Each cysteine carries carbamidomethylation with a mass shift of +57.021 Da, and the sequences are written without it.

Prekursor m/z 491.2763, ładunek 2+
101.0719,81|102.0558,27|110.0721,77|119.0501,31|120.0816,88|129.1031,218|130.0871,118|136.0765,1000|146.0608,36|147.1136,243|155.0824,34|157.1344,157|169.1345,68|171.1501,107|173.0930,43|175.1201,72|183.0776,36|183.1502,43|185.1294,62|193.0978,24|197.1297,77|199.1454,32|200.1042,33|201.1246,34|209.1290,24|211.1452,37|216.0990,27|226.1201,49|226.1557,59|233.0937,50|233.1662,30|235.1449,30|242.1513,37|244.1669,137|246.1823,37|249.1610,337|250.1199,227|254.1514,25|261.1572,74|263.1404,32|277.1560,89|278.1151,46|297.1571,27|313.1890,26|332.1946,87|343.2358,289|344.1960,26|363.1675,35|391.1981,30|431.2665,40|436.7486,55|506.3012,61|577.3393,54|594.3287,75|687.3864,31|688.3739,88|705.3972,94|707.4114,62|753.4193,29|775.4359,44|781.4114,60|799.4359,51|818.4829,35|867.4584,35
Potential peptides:
1. YLQAYPVK (99%)
Modifications: none; Elemental formula: C48H72N10O12; Precursor error: +5.0 ppm; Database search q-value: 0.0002; Precursor neutral mass: 980.538 Da; Order not fixed by the main ion series: none
Identified fragments:
101.0719: immonium Q
129.1031: y(1)-H2O
130.0871: y(1)-NH3
136.0765: immonium Y
147.1136: y(1)
169.1345: internal PV-CO
197.1297: internal PV
200.1042: internal QA
242.1513: internal LQ
246.1823: y(2)
249.1610: a(2)
277.1560: b(2)
313.1890: internal LQA
343.2358: y(3)
363.1675: internal QAY
506.3012: y(4)
577.3393: y(5)
688.3739: y(6)-NH3
705.3972: y(6)
818.4829: y(7)

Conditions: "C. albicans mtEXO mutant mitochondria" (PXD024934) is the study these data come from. Sample organism: Candida albicans. Sample conditions: material: isolated mitochondria; extract: FASP trypsin digest. The protease used was trypsin. Which instrument and fragmentation? LTQ Orbitrap Elite and HCD.